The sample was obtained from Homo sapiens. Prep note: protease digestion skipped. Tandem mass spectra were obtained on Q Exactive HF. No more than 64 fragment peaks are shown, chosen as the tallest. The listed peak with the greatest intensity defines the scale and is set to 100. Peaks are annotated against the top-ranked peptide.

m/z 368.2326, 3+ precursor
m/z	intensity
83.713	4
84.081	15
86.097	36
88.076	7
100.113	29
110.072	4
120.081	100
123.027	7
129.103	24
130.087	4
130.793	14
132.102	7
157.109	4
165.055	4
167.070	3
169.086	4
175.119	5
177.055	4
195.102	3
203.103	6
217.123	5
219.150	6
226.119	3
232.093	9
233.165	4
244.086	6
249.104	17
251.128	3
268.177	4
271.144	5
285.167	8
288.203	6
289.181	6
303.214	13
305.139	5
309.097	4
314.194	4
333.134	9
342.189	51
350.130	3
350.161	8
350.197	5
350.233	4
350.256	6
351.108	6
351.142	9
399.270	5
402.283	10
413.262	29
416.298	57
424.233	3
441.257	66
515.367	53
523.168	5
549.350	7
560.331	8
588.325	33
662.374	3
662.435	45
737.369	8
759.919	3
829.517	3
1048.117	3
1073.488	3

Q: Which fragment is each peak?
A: 120.081 (F immonium), 441.257 (b4), 416.298 (y3), 515.367 (y4), 342.189 (b3), 662.435 (y5), 86.097 (L/I immonium), 588.325 (b5), 413.262 (a4), 84.081 (K-NH3 immonium), 560.331 (a5), 285.167 (b2), 132.102 (y1), 288.203 (y2), 399.270 (y3-NH3), 314.194 (a3), 424.233 (b4-NH3)

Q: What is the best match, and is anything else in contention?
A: RQGVFVKRL, probability 99%

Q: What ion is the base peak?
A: m/z 120.081 corresponds to F immonium, i.e. the immonium ion of phenylalanine.

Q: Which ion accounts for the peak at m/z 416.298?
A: The signal at m/z 416.298 is annotated y3: the last 3 residues (KRL), charge 1+.

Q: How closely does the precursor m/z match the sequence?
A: Calculation gives m/z 368.2330, hence an error of -1.0 ppm.